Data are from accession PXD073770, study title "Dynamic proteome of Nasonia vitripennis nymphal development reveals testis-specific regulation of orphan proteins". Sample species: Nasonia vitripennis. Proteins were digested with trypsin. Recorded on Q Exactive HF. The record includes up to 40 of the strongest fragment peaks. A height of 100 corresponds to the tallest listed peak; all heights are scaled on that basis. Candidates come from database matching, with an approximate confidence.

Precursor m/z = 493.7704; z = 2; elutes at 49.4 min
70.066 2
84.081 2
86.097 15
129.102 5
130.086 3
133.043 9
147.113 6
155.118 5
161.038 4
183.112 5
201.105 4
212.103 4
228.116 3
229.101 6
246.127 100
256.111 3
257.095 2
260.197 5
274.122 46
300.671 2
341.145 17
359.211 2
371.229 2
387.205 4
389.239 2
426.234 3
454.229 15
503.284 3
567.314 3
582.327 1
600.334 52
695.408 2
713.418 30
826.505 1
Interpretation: C[Carbamidomethyl]IIPNELK 99%
Mods: carbamidomethylation on C1
Formula: C43H75N11O13S
Monoisotopic mass: 985.5267 Da
Mass error: -0.4 ppm
Bonds covered: 7 of 7
Order not fixed by the main ion series: none
Fragment ions:
ion	m/z
Imm-P	70.066
Imm-K-NH3	84.081
Imm-L/I	86.097
y1-H2O	129.102
y1-NH3	130.086
a1	133.043
y1	147.113
int. PN	212.103
a2	246.127
b2-H2O	256.111
y2	260.197
b2	274.122
y5 2+	300.671
int. PNE	341.145
a3	359.211
y3-H2O	371.229
b3	387.205
y3	389.239
int. IPNE	454.229
y4	503.284
y5-H2O	582.327
y5	600.334
y6-H2O	695.408
y6	713.418
y7	826.505